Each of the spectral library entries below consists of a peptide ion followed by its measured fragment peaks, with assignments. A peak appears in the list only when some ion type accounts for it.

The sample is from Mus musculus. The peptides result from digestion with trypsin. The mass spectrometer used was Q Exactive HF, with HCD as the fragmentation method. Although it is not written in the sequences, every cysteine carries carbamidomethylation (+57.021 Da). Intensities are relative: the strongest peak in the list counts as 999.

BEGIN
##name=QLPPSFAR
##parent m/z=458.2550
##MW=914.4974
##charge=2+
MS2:
'70.0658','454' = imm P
'84.0450','184' = imm Q-17
'86.0970','999' = imm L/I
'101.0714','131' = a(1)
'120.0811','171' = imm F
'175.1191','183' = y(1)
'214.1547','335' = a(2)
'224.1394','184' = b(2)-18
'246.1559','286' = y(2)
'289.1591','176' = y(5)^2
'337.6846','652' = y(6)^2
'577.3096','366' = y(5)
'674.3620','435' = y(6)
END
How sure: 0.99